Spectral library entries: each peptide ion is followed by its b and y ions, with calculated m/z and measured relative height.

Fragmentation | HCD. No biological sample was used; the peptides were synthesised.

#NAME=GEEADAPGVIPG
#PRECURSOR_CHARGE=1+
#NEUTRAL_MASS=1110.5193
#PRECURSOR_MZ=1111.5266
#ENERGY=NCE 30
ProductMz | Relative (%) | label
--- | --- | ---
173.092 | 30 | y2
187.071 | 21 | b2
286.176 | 19 | y3
316.114 | 27 | b3
385.245 | 6 | y4
387.151 | 32 | b4
502.178 | 27 | b5
539.319 | 68 | y6
573.215 | 65 | b6
670.268 | 6 | b7
727.289 | 17 | b8
826.358 | 100 | b9
939.442 | 74 | b10

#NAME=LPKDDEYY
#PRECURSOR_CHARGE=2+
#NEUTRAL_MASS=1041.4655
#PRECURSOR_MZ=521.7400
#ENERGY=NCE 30
ProductMz | Relative (%) | label
--- | --- | ---
182.081 | 100 | y1
211.144 | 10 | b2
339.239 | 2 | b3
345.145 | 23 | y2
349.671 | 6 | b6^2
431.203 | 6 | b7^2
454.266 | 2 | b4
465.198 | 22 | y7^2
569.293 | 6 | b5
698.336 | 46 | b6
832.336 | 10 | y6
861.399 | 55 | b7
929.389 | 39 | y7

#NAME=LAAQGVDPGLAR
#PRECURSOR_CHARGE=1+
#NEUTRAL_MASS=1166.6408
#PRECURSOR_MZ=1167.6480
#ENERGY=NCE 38
ProductMz | Relative (%) | label
--- | --- | ---
175.119 | 14 | y1
185.128 | 3 | b2
246.156 | 2 | y2
416.262 | 1 | y4
513.314 | 100 | y5

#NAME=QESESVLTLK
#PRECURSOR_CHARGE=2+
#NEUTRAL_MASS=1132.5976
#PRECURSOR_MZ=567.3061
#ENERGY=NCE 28
ProductMz | Relative (%) | label
--- | --- | ---
147.113 | 27 | y1
258.108 | 28 | b2
260.197 | 27 | y2
345.140 | 3 | b3
361.245 | 56 | y3
395.239 | 2 | y7^2
438.755 | 13 | y8^2
474.329 | 56 | y4
573.397 | 31 | y5
660.429 | 100 | y6
789.472 | 23 | y7
876.504 | 82 | y8
987.499 | 2 | b9
1005.546 | 9 | y9

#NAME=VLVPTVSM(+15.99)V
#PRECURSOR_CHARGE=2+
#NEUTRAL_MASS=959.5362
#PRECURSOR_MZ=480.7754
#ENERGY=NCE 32
ProductMz | Relative (%) | label
--- | --- | ---
118.086 | 11 | y1
213.160 | 100 | b2
265.122 | 11 | y2
312.228 | 9 | b3
352.154 | 18 | y3
451.222 | 3 | y4
510.329 | 5 | b5
649.323 | 32 | y6
748.391 | 8 | y7
843.464 | 2 | b8

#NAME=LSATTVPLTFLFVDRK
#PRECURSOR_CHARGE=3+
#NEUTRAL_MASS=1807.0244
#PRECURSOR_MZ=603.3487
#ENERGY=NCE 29
ProductMz | Relative (%) | label
--- | --- | ---
147.113 | 2 | y1
201.123 | 30 | b2
272.160 | 2 | b3
303.214 | 9 | y2
332.692 | 2 | y5^2
373.208 | 6 | b4
389.235 | 1 | y6^2
418.241 | 3 | y3
462.769 | 2 | y7^2
513.293 | 3 | y8^2
517.309 | 7 | y4
573.324 | 1 | b6
618.361 | 100 | y10^2
664.378 | 18 | y5
667.895 | 22 | y11^2
718.419 | 21 | y12^2
768.943 | 28 | y13^2
777.462 | 10 | y6
804.461 | 41 | y14^2
847.977 | 28 | y15^2
924.530 | 10 | y7
1025.578 | 10 | y8
1138.662 | 4 | y9
1235.715 | 78 | y10
1334.783 | 3 | y11

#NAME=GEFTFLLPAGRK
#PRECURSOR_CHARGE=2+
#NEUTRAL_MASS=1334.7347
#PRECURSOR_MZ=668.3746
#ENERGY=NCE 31
ProductMz | Relative (%) | label
--- | --- | ---
147.113 | 8 | y1
187.071 | 9 | b2
334.140 | 12 | b3
360.235 | 3 | y3
431.272 | 3 | y4
435.187 | 11 | b4
451.285 | 4 | y8^2
501.808 | 7 | y9^2
528.325 | 100 | y5
575.343 | 8 | y10^2
582.256 | 5 | b5
639.864 | 3 | y11^2
641.409 | 45 | y6
695.340 | 7 | b6
754.493 | 36 | y7
808.424 | 3 | b7
901.562 | 21 | y8
1002.609 | 11 | y9
1149.678 | 3 | y10

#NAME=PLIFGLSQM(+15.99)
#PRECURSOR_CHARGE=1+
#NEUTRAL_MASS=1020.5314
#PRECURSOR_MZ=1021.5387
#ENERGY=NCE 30
ProductMz | Relative (%) | label
--- | --- | ---
166.053 | 17 | y1
211.144 | 100 | b2
294.112 | 23 | y2
324.228 | 61 | b3
381.144 | 36 | y3
471.297 | 16 | b4
494.228 | 19 | y4
528.318 | 86 | b5
551.249 | 14 | y5
641.402 | 28 | b6
698.318 | 24 | y6
728.434 | 14 | b7
811.402 | 11 | y7
856.493 | 10 | b8

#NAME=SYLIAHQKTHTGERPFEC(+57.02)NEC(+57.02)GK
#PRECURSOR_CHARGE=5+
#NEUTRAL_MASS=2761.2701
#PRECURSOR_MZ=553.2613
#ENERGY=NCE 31
ProductMz | Relative (%) | label
--- | --- | ---
147.113 | 18 | y1
204.134 | 20 | y2
251.103 | 36 | b2
364.165 | 19 | y3
493.208 | 5 | y4
574.244 | 12 | y14^3
607.250 | 4 | y5
650.625 | 4 | y16^3
693.311 | 14 | y17^3
713.298 | 4 | y11^2
719.350 | 4 | b18^3
738.997 | 38 | y18^3
741.809 | 24 | y12^2
762.676 | 100 | y19^3
767.281 | 5 | y6
792.333 | 32 | y13^2
800.378 | 26 | b20^3
860.862 | 12 | y14^2
911.386 | 13 | y15^2
975.433 | 15 | y16^2
1039.463 | 12 | y17^2
1140.445 | 2 | y9